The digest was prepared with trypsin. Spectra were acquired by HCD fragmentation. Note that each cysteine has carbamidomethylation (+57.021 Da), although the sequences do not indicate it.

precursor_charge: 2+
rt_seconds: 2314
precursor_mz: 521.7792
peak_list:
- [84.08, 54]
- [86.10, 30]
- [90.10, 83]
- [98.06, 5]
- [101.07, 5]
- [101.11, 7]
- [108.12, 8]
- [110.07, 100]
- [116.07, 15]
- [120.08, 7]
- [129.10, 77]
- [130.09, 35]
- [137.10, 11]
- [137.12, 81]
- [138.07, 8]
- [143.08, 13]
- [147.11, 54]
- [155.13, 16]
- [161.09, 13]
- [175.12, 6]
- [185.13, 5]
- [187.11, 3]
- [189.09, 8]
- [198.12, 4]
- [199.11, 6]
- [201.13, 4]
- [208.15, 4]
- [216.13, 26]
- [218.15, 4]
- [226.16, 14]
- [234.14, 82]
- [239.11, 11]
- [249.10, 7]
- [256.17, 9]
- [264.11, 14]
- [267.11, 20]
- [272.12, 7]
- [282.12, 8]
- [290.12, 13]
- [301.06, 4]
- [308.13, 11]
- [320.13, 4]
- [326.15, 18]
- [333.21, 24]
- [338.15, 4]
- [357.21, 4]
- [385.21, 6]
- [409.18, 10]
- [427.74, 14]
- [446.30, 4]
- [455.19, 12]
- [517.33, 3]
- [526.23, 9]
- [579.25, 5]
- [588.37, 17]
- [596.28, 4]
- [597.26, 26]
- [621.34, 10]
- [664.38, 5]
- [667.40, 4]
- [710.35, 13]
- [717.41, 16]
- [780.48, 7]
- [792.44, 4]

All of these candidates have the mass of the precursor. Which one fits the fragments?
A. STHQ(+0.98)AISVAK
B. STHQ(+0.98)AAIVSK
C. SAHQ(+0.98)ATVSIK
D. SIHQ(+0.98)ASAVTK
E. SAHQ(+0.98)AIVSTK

B. The matched b and y ions number 10 for A, 14 for B, 3 for C, 2 for D and 1 for E.

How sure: confident, 99%
Fragment matches: 84.08 is imm K-17, 86.10 is imm L/I, 101.11 is imm K, 110.07 is imm H, 129.10 is y1-18, 130.09 is y1-17, 143.08 is int AA, 147.11 is y1, 161.09 is a2, 185.13 is int AI, 187.11 is int VS, 189.09 is b2, 216.13 is y2-18, 234.14 is y2, 239.11 is int TH, 256.17 is int AAI, 267.11 is int HQ(+0.98), 272.12 is int Q(+0.98)AA, 308.13 is b3-18, 326.15 is b3, 333.21 is y3, 338.15 is int HQ(+0.98)A, 385.21 is int Q(+0.98)AAI, 409.18 is int HQ(+0.98)AA, 427.74 is y8(2+), 446.30 is y4, 455.19 is b4, 517.33 is y5, 526.23 is b5, 579.25 is b6-18, 588.37 is y6, 597.26 is b6, 710.35 is b7, 717.41 is y7